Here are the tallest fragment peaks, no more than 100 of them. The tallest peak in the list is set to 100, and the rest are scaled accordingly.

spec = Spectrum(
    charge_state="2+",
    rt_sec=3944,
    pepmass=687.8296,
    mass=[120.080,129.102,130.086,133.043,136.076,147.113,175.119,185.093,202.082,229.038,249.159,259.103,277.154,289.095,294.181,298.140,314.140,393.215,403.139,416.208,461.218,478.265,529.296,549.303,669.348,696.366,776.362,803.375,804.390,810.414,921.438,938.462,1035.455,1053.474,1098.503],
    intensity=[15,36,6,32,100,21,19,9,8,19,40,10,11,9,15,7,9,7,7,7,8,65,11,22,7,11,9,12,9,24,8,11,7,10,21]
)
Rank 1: LYC(cam)QNFAPSFK 99%
Modified residues: carbamidomethylation on C3; Matched intensity: 75%; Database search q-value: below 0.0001; Protein: Nucleus accumbens-associated protein 2 (NACC2, Q96BF6); Measured neutral mass: 1373.645 Da; Order not fixed by the main ion series: L1-Y2, P8-S9
Fragment annotation: 120.080 = imm(F), 129.102 = y1-H2O, 130.086 = y1-NH3, 133.043 = imm(C(cam)), 136.076 = imm(Y), 147.113 = y1, 185.093 = int(PS), 249.159 = a2, 277.154 = b2, 289.095 = int(C(cam)Q), 294.181 = y2, 403.139 = int(C(cam)QN), 478.265 = y4, 549.303 = y5, 696.366 = y6, 810.414 = y7, 921.438 = y8-NH3, 938.462 = y8, 1098.503 = y9

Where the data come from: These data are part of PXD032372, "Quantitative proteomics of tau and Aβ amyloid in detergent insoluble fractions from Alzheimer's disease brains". Sampled organism(s): Homo sapiens. Recorded for this sample: material: frontal cortex; clinical group: Alzheimer's disease. Peptides were produced with trypsin as the protease. The fragmentation method was HCD, and the measurements were made on Orbitrap Eclipse.